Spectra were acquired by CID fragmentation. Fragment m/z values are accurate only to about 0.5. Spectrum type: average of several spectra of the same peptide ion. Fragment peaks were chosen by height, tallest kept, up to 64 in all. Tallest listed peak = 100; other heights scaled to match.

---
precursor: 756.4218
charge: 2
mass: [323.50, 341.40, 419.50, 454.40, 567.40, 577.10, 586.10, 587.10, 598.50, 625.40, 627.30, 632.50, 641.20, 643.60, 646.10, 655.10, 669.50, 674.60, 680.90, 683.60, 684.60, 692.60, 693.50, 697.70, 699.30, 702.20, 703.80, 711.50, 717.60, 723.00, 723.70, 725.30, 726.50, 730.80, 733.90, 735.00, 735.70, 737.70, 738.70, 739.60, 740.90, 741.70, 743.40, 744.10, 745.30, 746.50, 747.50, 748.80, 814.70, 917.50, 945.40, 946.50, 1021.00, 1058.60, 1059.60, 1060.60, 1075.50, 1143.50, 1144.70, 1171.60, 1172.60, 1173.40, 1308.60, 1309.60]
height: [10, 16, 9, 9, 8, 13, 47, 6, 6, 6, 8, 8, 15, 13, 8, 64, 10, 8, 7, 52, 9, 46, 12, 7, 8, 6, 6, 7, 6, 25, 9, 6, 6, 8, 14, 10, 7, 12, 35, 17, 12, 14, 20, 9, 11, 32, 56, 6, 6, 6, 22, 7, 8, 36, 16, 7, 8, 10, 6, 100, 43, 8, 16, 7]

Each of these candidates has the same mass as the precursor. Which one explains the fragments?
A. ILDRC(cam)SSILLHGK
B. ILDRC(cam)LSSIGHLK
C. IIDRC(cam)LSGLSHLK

Option A. Matches among the b and y ions: 13 for A, 9 for B and 5 for C.

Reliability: 0.99
What each peak is:
mz,ion
454.40,y4
567.40,y5
586.10,y10 2+
643.60,y11 2+
745.30,b6
945.40,b8
1058.60,b9
1171.60,b10
1308.60,b11
655.10,b11 2+
683.60,b12 2+
641.20,b5-NH3
917.50,a8
747.50,prec-H2O 2+
946.50,b8 13C
1059.60,b9 13C
1172.60,b10 13C
1309.60,b11 13C